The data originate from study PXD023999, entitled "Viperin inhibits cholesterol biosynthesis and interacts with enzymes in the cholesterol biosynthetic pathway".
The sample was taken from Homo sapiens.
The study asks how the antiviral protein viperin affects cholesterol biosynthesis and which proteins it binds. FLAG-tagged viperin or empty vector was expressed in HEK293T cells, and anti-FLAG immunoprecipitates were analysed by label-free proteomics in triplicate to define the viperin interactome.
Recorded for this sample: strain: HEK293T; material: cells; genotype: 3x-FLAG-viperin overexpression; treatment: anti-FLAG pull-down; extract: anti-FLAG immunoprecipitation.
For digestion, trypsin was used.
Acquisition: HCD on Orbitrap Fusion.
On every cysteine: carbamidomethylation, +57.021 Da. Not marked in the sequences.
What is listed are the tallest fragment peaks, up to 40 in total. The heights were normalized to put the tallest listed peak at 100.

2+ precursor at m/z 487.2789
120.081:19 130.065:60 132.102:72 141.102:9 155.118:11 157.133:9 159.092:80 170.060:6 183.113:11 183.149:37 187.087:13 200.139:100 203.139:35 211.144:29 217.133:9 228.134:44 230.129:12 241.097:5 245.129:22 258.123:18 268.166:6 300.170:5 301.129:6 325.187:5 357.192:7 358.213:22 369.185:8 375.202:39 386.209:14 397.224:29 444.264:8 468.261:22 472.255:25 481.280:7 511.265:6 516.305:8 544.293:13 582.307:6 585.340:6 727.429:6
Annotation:
132.102: y(1) +L
203.139: y(2) +A
228.134: b(2) +NI
375.202: b(3) +F
472.255: b(4) +P
585.340: b(5) +I
357.192: b(3)-18
200.139: a(2)
444.264: a(4)
183.149: internal-PI-28
211.144: internal-PI
217.133: internal-FP-28
230.129: internal-WA-28
245.129: internal-FP
258.123: internal-WA
300.170: internal-IW
358.213: internal-IFP
397.224: internal-PIW
468.261: internal-PIWA
544.293: internal-FPIW
120.081: imm. F
159.092: imm. W
Leading candidate: NIFPIWAL (near certain)
PTMs: none | Calculated monoisotopic mass: 972.5433 Da | Explained intensity: 77% | Bonds covered: 6 of 7 | Precursor neutral mass: 972.543 Da | Peptide ends: one end was not made by the enzyme | Stretches of unproven order: N1-I2